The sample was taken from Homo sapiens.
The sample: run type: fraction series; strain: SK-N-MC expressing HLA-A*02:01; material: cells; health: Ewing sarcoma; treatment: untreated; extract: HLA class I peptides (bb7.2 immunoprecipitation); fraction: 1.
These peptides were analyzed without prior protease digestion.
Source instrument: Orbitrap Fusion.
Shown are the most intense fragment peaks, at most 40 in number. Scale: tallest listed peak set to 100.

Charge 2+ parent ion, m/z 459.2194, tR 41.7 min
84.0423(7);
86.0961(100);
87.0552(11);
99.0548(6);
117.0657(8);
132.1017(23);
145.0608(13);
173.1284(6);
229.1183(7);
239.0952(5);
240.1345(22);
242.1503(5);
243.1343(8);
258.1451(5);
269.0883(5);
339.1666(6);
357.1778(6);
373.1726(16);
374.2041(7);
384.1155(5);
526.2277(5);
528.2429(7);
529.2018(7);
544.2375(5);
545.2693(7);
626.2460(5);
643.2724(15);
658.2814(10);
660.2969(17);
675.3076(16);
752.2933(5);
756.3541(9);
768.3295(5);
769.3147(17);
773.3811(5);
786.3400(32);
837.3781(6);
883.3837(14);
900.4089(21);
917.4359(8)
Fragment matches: 132.1017 is y1, 374.2041 is y3, 545.2693 is y5, 660.2969 is y6, 773.3811 is y7, 145.0608 is b2, 258.1451 is b3, 373.1726 is b4, 544.2375 is b6, 658.2814 is b7, 786.3400 is b8, 242.1503 is y2-H2O, 243.1343 is y2-NH3, 357.1778 is y3-NH3, 528.2429 is y5-NH3, 643.2724 is y6-NH3, 756.3541 is y7-NH3, 240.1345 is b3-H2O, 526.2277 is b6-H2O, 768.3295 is b8-H2O, 769.3147 is b8-NH3, 117.0657 is a2, 917.4359 is prec, 229.1183 is internal ID, 86.0961 is immonium L/I, 87.0552 is immonium N
Potential peptides:
1. GSIDGNNQL 0.99
Calculated mass: 916.4250 Da; Error: -0.8 ppm; Intensity explained: 76%; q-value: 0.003; Protein match: Eukaryotic translation initiation factor 2 subunit 2 (EIF2S2, P20042); Location: 248-256; Measured neutral mass: 916.424 Da